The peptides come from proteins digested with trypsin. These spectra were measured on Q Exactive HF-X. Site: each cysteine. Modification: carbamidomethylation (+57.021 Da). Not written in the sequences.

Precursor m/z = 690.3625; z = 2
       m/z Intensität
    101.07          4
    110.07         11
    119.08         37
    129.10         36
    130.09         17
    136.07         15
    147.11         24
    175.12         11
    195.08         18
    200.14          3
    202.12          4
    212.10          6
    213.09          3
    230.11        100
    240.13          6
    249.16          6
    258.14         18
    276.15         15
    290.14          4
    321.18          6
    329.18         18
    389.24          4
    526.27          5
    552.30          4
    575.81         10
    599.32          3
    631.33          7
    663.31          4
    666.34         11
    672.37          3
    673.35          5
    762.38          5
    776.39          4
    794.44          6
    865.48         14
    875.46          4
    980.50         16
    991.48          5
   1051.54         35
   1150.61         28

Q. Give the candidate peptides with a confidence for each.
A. TQVADAKNYIEK
Probability correct: 99%
Close rivals: nothing close

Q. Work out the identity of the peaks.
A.
y1	147.11
y2	276.15
y3	389.24
y4	552.30
y5	666.34
y6	794.44
y7	865.48
y8	980.50
y9	1051.54
y9^2	526.27
y10	1150.61
y10^2	575.81
b2	230.11
b3	329.18
b9	991.48
y1-18	129.10
y1-17	130.09
y2-18	258.14
y11-17^2	631.33
b2-18	212.10
b2-17	213.09
a2	202.12
int. AK	200.14
imm(Q)	101.07
imm(Y)	136.07